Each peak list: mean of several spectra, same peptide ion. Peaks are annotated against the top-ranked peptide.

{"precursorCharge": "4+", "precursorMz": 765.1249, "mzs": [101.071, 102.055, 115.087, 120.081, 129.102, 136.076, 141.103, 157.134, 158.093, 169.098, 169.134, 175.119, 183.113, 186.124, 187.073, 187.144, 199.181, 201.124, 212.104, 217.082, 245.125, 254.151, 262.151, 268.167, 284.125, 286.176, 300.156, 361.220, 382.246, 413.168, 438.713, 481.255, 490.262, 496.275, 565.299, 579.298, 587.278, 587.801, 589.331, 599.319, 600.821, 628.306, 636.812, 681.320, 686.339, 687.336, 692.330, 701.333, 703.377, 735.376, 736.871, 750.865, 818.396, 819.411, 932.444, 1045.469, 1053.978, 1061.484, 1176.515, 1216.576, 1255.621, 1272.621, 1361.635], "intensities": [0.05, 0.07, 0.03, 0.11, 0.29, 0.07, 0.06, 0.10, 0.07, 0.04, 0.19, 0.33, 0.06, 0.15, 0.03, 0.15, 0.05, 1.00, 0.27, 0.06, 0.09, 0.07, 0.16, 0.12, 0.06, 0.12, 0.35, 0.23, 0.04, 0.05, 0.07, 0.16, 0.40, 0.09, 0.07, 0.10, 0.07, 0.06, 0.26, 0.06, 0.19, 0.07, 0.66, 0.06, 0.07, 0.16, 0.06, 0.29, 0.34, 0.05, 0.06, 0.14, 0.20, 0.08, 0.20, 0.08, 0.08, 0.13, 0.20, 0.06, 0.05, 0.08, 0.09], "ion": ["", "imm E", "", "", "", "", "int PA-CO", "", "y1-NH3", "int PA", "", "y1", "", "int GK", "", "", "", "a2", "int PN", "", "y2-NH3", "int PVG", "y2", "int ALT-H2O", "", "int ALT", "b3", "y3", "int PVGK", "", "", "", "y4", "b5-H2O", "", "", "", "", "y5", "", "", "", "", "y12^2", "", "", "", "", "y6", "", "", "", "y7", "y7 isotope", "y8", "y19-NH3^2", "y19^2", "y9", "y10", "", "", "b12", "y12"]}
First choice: DIALTIPNLPADEVPVGKDENDNVEVSR, carrying a potassium ion in place of a proton (+37.956 Da) at an undetermined site (almost certain)
From protein: Serine--tRNA ligase (serS, P0A8L1)
Location: 98-125
Species: Escherichia coli

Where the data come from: The sample was prepared from Escherichia coli. For these spectra the fragmentation method was HCD.